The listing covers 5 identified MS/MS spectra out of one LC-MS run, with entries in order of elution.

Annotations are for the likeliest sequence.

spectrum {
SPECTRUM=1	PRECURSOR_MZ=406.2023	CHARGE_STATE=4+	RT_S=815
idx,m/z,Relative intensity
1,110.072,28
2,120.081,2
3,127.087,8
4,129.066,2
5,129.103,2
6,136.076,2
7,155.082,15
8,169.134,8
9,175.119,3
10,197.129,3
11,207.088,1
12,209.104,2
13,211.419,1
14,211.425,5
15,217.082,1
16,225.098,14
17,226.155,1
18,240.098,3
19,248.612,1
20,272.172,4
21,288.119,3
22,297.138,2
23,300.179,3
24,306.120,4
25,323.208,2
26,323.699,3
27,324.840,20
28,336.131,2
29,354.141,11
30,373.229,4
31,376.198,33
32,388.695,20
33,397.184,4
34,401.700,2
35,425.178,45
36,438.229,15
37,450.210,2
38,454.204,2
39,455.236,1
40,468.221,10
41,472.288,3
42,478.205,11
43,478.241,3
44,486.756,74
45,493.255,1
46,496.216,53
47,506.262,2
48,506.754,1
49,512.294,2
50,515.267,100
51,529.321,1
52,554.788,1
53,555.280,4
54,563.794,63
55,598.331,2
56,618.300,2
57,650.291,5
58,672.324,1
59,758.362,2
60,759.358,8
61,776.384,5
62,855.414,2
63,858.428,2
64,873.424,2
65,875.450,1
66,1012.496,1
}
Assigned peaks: 175.119 (y1), 272.172 (y2), 529.321 (y4), 776.384 (y6), 388.695 (y6++), 875.450 (y7), 438.229 (y7++), 486.756 (y8++), 324.840 (y8+++), 515.267 (y9++), 563.794 (y10++), 376.198 (y10+++), 225.098 (b2), 354.141 (b3), 425.178 (b4), 496.216 (b5), 248.612 (b5++), 297.138 (b6++), 650.291 (b7), 512.294 (y4-NH3), 672.324 (y5-NH3), 759.358 (y6-NH3), 858.428 (y7-NH3), 478.241 (y8-NH3++), 1012.496 (y9-NH3), 506.262 (y9-H2O++), 506.754 (y9-NH3++), 554.788 (y10-H2O++), 555.280 (y10-NH3++), 207.088 (b2-H2O), 336.131 (b3-H2O), 478.205 (b5-H2O), 397.184 (a4), 468.221 (a5), 401.700 (parent-H2O++++), 127.087 (int. PG-CO), 155.082 (int. PG), 169.134 (int. PV-CO), 197.129 (int. PV), 217.082 (int. SE), 288.119 (int. SEA), 110.072 (H immonium)
Sequences that fit:
- HSEAAPGPVSC(cam)TRPR, secure
Elemental formula: C66H108N24O22S; Theoretical neutral mass: 1620.7791 Da; Explained intensity: 92%; Protein match: THAP domain-containing protein 10 (THAP10, Q9P2Z0); Position in protein: 120-134; Protein's organism: Homo sapiens

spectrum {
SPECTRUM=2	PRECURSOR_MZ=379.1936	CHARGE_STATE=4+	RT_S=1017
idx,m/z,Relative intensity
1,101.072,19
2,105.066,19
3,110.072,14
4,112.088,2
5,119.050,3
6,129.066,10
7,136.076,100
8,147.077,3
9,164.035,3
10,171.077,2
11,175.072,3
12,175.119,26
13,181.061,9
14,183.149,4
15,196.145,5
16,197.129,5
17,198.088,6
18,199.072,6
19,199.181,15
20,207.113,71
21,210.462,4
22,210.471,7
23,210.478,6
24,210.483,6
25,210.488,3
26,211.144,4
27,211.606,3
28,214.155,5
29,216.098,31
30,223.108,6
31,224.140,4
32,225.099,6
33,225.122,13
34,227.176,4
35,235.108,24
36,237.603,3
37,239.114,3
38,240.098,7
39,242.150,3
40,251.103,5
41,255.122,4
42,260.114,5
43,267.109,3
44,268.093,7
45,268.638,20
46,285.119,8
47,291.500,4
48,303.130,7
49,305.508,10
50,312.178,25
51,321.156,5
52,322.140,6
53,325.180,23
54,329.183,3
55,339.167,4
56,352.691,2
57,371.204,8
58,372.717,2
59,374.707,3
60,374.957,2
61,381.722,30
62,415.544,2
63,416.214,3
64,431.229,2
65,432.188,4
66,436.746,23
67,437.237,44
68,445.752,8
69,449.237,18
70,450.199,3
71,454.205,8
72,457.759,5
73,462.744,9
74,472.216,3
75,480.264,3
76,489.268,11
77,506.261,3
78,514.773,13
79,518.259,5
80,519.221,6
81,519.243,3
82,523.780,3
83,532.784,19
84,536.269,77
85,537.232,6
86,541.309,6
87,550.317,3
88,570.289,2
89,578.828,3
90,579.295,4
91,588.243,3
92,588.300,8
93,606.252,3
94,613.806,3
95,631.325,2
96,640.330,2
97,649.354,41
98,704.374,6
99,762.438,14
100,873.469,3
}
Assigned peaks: 175.119 (y1), 312.178 (y2), 449.237 (y3), 225.122 (y3++), 536.269 (y4), 268.638 (y4++), 649.354 (y5), 325.180 (y5++), 762.438 (y6), 381.722 (y6++), 445.752 (y7++), 489.268 (y8++), 532.784 (y9++), 640.330 (y11++), 235.108 (b2), 322.140 (b3), 450.199 (b4), 537.232 (b5), 431.229 (y3-H2O), 518.259 (y4-H2O), 519.243 (y4-NH3), 372.717 (y6-H2O++), 873.469 (y7-NH3), 436.746 (y7-H2O++), 437.237 (y7-NH3++), 480.264 (y8-H2O++), 523.780 (y9-H2O++), 588.300 (y10-NH3++), 631.325 (y11-H2O++), 432.188 (b4-H2O), 519.221 (b5-H2O), 606.252 (b6-H2O), 207.113 (a2), 147.077 (int. SS-CO), 175.072 (int. SS), 198.088 (int. SQ-H2O), 199.181 (int. LI-CO), 214.155 (int. QL-CO), 216.098 (int. SQ), 223.108 (int. YS-CO), 225.099 (int. SH), 227.176 (int. LI), 242.150 (int. QL), 251.103 (int. YS), 285.119 (int. SQS-H2O), 303.130 (int. SQS), 329.183 (int. SQL), 416.214 (int. SSQL), 101.072 (Q immonium), 110.072 (H immonium), 112.088 (R-NH3 immonium), 136.076 (Y immonium)
Sequences that fit:
- AYSQSSQLISHHR, secure
Elemental formula: C64H100N22O21; Theoretical neutral mass: 1512.7433 Da; Explained intensity: 76%; Protein match: Zinc finger protein 566 (ZNF566, Q969W8); Position in protein: 375-387; Protein's organism: Homo sapiens

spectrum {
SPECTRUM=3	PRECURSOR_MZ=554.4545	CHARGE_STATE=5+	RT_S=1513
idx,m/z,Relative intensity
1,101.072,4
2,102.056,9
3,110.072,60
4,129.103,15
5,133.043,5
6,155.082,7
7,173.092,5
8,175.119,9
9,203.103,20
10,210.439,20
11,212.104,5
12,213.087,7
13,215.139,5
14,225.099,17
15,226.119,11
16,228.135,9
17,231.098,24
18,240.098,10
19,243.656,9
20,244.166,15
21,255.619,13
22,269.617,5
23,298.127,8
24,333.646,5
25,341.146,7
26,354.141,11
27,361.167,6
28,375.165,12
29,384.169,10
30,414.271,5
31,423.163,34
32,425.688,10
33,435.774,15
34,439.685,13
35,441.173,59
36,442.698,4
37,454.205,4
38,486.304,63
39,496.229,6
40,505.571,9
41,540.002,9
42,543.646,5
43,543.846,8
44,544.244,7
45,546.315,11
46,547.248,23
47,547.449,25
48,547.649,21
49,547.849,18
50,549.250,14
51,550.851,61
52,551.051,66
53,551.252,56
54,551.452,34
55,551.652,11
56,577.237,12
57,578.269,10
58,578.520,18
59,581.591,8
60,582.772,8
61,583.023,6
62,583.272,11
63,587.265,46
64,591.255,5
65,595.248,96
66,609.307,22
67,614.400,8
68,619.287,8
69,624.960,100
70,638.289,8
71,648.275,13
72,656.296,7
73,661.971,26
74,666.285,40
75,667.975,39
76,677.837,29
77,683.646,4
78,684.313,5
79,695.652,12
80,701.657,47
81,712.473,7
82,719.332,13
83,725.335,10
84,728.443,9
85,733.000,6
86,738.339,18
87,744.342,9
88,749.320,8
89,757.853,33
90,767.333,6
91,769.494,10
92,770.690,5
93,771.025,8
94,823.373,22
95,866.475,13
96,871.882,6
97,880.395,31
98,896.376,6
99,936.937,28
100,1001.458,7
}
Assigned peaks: 175.119 (y1), 486.304 (y4), 243.656 (y4++), 614.400 (y5), 728.443 (y6), 609.307 (y10++), 677.837 (y11++), 757.853 (y12++), 505.571 (y12+++), 823.373 (y13++), 549.250 (y13+++), 880.395 (y14++), 587.265 (y14+++), 936.937 (y15++), 624.960 (y15+++), 1001.458 (y16++), 667.975 (y16+++), 701.657 (y17+++), 725.335 (y18+++), 744.342 (y19+++), 225.099 (b2), 354.141 (b3), 441.173 (b4), 269.617 (b5++), 595.248 (b6), 298.127 (b6++), 666.285 (b7), 333.646 (b7++), 767.333 (b8), 384.169 (b8++), 896.376 (b9), 871.882 (y14-NH3++), 423.163 (b4-H2O), 577.237 (b6-H2O), 648.275 (b7-H2O), 749.320 (b8-H2O), 375.165 (b8-H2O++), 439.685 (b9-H2O++), 496.229 (b10-H2O++), 638.289 (a7), 550.851 (parent-H2O^5), 551.051 (parent-NH3^5), 155.082 (int. PG), 173.092 (int. AT), 203.103 (int. TE-CO), 213.087 (int. TE-H2O), 215.139 (int. TL), 226.119 (int. PGA), 228.135 (int. LN), 231.098 (int. TE), 101.072 (Q immonium), 102.056 (E immonium), 110.072 (H immonium), 133.043 (C(cam) immonium), 551.252 (parent-NH3^5 isotope), 551.452 (parent-NH3^5 2nd isotope), 551.652 (parent-NH3^5 3rd isotope)
Sequences that fit:
- HSESPGATELNMC(cam)HSNC(cam)QNKPTLR, secure
Elemental formula: C110H178N38O40S3; Theoretical neutral mass: 2767.2225 Da; Explained intensity: 74%; Protein match: Mis18-binding protein 1 (MIS18BP1, Q6P0N0); Position in protein: 538-561; Protein's organism: Homo sapiens

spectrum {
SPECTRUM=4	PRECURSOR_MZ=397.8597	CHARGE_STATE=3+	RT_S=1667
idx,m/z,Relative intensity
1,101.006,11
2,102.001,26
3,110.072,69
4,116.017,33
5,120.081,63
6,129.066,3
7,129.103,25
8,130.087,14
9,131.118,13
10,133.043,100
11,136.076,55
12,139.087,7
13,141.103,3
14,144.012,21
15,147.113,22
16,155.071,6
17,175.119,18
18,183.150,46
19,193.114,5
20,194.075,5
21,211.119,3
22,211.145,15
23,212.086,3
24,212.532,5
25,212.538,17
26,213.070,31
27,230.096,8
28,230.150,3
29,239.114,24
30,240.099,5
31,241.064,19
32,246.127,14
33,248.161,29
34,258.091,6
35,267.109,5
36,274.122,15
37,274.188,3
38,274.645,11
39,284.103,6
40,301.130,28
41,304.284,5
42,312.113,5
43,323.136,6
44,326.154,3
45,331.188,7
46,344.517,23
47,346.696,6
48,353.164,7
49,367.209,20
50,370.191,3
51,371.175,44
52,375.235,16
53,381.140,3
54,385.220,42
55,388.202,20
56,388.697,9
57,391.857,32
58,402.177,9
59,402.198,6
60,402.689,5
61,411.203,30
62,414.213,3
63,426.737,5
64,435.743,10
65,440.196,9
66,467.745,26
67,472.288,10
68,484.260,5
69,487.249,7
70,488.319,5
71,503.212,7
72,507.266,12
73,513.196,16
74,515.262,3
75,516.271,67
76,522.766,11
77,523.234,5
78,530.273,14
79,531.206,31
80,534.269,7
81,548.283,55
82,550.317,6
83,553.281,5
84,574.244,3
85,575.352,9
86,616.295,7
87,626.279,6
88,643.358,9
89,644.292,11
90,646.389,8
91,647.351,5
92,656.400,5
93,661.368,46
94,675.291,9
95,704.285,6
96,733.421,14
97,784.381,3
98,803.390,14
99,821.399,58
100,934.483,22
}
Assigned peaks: 147.113 (y1), 248.161 (y2), 385.220 (y3), 193.114 (y3++), 548.283 (y4), 274.645 (y4++), 661.368 (y5), 331.188 (y5++), 821.399 (y6), 411.203 (y6++), 934.483 (y7), 467.745 (y7++), 516.271 (y8++), 344.517 (y8+++), 258.091 (b2), 371.175 (b3), 531.206 (b4), 644.292 (b5), 523.234 (b8++), 129.103 (y1-H2O), 130.087 (y1-NH3), 230.150 (y2-H2O), 367.209 (y3-H2O), 530.273 (y4-H2O), 643.358 (y5-H2O), 803.390 (y6-H2O), 402.198 (y6-H2O++), 402.689 (y6-NH3++), 507.266 (y8-H2O++), 353.164 (b3-H2O), 513.196 (b4-H2O), 626.279 (b5-H2O), 133.043 (a1), 230.096 (a2), 503.212 (a4), 616.295 (a5), 391.857 (parent-H2O+++), 183.150 (int. PL-CO), 211.119 (int. HT-CO), 211.145 (int. PL), 239.114 (int. HT), 246.127 (int. LC(cam)-CO), 274.122 (int. LC(cam)), 301.130 (int. YH), 402.177 (int. YHT), 414.213 (int. LYH), 484.260 (int. PLC(cam)L), 515.262 (int. LYHT), 574.244 (int. C(cam)LYH), 784.381 (int. PLC(cam)LYH), 110.072 (H immonium), 136.076 (Y immonium)
Sequences that fit:
- C(cam)PLC(cam)LYHTK, secure
Elemental formula: C52H82N14O14S2; Theoretical neutral mass: 1190.5576 Da; Explained intensity: 69%; Protein match: Zinc finger protein 462 (ZNF462, Q96JM2); Position in protein: 2256-2264; Protein's organism: Homo sapiens

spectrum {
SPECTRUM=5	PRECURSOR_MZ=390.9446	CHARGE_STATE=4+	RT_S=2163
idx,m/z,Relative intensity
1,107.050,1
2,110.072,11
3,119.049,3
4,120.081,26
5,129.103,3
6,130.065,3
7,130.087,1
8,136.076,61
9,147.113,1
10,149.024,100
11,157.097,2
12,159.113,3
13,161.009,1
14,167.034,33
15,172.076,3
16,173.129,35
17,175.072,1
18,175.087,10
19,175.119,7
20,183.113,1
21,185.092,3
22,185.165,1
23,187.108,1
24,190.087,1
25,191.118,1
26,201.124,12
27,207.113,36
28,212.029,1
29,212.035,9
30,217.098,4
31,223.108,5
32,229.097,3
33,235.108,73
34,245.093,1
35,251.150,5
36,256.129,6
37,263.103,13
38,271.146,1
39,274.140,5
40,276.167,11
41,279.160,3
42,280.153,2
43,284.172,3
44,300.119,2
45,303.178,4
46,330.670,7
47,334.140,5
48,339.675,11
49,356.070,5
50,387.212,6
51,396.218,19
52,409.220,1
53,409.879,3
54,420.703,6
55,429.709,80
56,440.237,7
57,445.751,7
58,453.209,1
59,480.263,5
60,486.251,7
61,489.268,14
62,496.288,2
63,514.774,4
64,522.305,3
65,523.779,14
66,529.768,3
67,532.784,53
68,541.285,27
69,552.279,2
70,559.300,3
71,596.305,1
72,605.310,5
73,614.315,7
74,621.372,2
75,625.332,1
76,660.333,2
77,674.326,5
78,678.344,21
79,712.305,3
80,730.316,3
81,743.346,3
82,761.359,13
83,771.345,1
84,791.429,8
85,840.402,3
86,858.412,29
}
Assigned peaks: 175.119 (y1), 303.178 (y2), 440.237 (y3), 541.285 (y4), 271.146 (y4++), 678.344 (y5), 339.675 (y5++), 791.429 (y6), 396.218 (y6++), 445.751 (y7++), 489.268 (y8++), 532.784 (y9++), 614.315 (y10++), 409.879 (y10+++), 263.103 (b2), 334.140 (b3), 660.333 (y5-H2O), 330.670 (y5-H2O++), 387.212 (y6-H2O++), 480.263 (y8-H2O++), 523.779 (y9-H2O++), 605.310 (y10-H2O++), 245.093 (b2-H2O), 235.108 (a2), 159.113 (int. SV-CO), 175.072 (int. SS), 187.108 (int. SV), 251.150 (int. LH), 256.129 (int. SSV-H2O), 274.140 (int. SSV), 110.072 (H immonium), 120.081 (F immonium), 136.076 (Y immonium)
Sequences that fit:
- DFAYSSVLHTHQR, secure
Elemental formula: C69H101N21O21; Theoretical neutral mass: 1559.7481 Da; Explained intensity: 48%; Protein match: Zinc finger protein 285 (ZNF285, Q96NJ3); Position in protein: 464-476; Protein's organism: Homo sapiens

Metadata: The analysed material came from Homo sapiens. The sample: strain: U2OS; material: cells; method: Q Exactive HF; fraction: F4. Proteins were subjected to digestion with trypsin. The data were collected using HCD fragmentation.